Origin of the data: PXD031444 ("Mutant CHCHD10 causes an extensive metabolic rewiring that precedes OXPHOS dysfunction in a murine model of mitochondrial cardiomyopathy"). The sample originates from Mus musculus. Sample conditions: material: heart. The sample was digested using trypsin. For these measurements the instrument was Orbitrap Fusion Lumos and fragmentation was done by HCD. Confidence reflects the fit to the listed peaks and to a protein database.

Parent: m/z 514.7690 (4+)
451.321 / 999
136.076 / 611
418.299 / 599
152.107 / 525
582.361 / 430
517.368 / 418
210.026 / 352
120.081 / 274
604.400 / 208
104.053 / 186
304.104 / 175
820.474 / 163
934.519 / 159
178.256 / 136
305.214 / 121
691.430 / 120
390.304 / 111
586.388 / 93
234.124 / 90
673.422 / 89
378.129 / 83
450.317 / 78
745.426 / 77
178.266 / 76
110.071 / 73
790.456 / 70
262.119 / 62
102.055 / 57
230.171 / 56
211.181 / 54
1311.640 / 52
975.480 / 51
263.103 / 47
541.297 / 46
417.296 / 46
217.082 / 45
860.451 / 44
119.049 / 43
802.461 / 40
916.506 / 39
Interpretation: (+304.21)-LVSSENFDDYMK(+304.21) [very high]
Formula: C79[13C]14H144N16[15N]4O29S; Intensity explained: 75%; Taxon: Mus musculus; Neutral mass: 2055.047 Da
Assigned peaks: 451.32 y1 +K(+304.21), 582.36 y2 +M, 745.43 y3 +Y, 860.45 y4 +D, 975.48 y5 +D, 418.30 b1 +(+304.21)-L, 517.37 b2 +V, 604.40 b3 +S, 691.43 b4 +S, 820.47 b5 +E, 934.52 b6 +N, 1311.64 b9 +FDD, 586.39 b3-H2O, 673.42 b4-H2O, 802.46 b5-H2O, 916.51 b6-H2O, 390.30 a1, 217.08 SE internal, 234.12 NF-CO internal, 262.12 NF internal, 263.10 FD internal, 378.13 FDD internal, 102.06 E immonium, 104.05 M immonium, 120.08 F immonium, 136.08 Y immonium, 305.21 whole tag